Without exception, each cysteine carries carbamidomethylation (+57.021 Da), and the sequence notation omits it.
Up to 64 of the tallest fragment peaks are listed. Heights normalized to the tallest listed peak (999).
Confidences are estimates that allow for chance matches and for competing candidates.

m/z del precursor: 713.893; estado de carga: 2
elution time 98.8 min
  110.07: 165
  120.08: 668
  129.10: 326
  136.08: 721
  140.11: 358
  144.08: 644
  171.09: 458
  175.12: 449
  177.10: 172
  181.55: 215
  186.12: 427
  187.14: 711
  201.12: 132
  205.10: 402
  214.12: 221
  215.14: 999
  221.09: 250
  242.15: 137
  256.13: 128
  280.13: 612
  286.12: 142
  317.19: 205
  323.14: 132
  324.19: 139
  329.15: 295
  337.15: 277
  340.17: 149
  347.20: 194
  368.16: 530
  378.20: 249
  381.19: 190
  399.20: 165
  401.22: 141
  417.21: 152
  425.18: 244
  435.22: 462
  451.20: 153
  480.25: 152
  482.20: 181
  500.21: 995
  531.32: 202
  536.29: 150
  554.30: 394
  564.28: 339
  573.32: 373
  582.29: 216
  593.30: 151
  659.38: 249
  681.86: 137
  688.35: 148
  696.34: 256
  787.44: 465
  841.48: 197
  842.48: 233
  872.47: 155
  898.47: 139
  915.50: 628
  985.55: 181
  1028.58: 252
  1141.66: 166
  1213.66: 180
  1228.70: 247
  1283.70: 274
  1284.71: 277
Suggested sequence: NVDILK(prop)DPETVK (confidence 40%)
Identified fragments:
  110.07: 165 = ?
  120.08: 668 = ?
  129.10: 326 = y1-H2O
  136.08: 721 = ?
  140.11: 358 = ?
  144.08: 644 = ?
  171.09: 458 = ?
  175.12: 449 = ?
  177.10: 172 = ?
  181.55: 215 = ?
  186.12: 427 = a2
  187.14: 711 = ?
  201.12: 132 = ?
  205.10: 402 = ?
  214.12: 221 = b2
  215.14: 999 = ?
  221.09: 250 = ?
  242.15: 137 = ?
  256.13: 128 = ?
  280.13: 612 = ?
  286.12: 142 = ?
  317.19: 205 = ?
  323.14: 132 = ?
  324.19: 139 = ?
  329.15: 295 = b3
  337.15: 277 = ?
  340.17: 149 = ?
  347.20: 194 = ?
  368.16: 530 = ?
  378.20: 249 = ?
  381.19: 190 = ?
  399.20: 165 = ?
  401.22: 141 = ?
  417.21: 152 = ?
  425.18: 244 = ?
  435.22: 462 = ?
  451.20: 153 = ?
  480.25: 152 = ?
  482.20: 181 = ?
  500.21: 995 = ?
  531.32: 202 = ?
  536.29: 150 = ?
  554.30: 394 = ?
  564.28: 339 = ?
  573.32: 373 = y5
  582.29: 216 = ?
  593.30: 151 = ?
  659.38: 249 = ?
  681.86: 137 = ?
  688.35: 148 = y6
  696.34: 256 = ?
  787.44: 465 = ?
  841.48: 197 = ?
  842.48: 233 = ?
  872.47: 155 = y7
  898.47: 139 = ?
  915.50: 628 = ?
  985.55: 181 = y8
  1028.58: 252 = ?
  1141.66: 166 = ?
  1213.66: 180 = y10
  1228.70: 247 = ?
  1283.70: 274 = ?
  1284.71: 277 = ?

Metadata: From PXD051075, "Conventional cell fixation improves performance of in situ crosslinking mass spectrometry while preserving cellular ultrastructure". The study covers Escherichia coli and Homo sapiens. The sample: strain: A549; material: cells; treatment: 4% formaldehyde fixation; dose: 1 mM labeling reagent; time: 30 min labeling; medium: Ham's F-12K with 10% FBS. Protein digestion was performed with trypsin. Fragmentation: HCD; instrument: Orbitrap Eclipse.